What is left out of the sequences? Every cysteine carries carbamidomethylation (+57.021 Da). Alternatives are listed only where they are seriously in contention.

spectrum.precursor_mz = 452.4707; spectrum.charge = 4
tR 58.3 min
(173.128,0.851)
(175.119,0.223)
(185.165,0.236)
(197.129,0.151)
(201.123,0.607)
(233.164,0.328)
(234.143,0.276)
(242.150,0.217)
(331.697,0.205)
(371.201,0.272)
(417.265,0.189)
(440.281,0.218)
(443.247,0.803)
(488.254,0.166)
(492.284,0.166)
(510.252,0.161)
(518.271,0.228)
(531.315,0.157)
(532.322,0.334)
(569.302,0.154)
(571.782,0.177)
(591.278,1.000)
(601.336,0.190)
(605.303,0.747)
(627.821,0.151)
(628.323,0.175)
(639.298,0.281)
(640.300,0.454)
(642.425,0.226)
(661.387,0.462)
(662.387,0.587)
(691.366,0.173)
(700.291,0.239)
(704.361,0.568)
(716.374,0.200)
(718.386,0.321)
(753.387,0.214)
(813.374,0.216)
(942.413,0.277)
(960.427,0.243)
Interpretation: FLRPSDEDELSFHSK (prob. 0.99)
Formula: C80H119N21O27 | Calculated mass: 1805.8584 Da | Intensity explained: 25% | Bonds covered: 9 of 14 | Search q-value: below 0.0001
Marked peaks:
  605.30 y5
  233.16 a2
  718.39 y6
  942.41 b8-H2O
  234.14 y2
  371.20 y3
  960.43 b8
  518.27 y4
  716.37 b6
  601.34 b5
  417.27 b3

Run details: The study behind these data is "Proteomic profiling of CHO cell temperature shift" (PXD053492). The sample was taken from Cricetulus griseus. Cells were lysed in RIPA buffer with sonication, then digested with trypsin by semi-automated SP3. Peptides were separated by nano C18 reversed-phase LC with a 150 min gradient and analysed by Orbitrap DDA (top 20 HCD) in positive mode. The sample: strain: CHO-K1 (monoclonal antibody producing); material: cells; medium: SFM-II; treatment: temperature shift to 31 °C. Enzymatic digestion was performed using trypsin. Acquisition: HCD on Orbitrap Eclipse.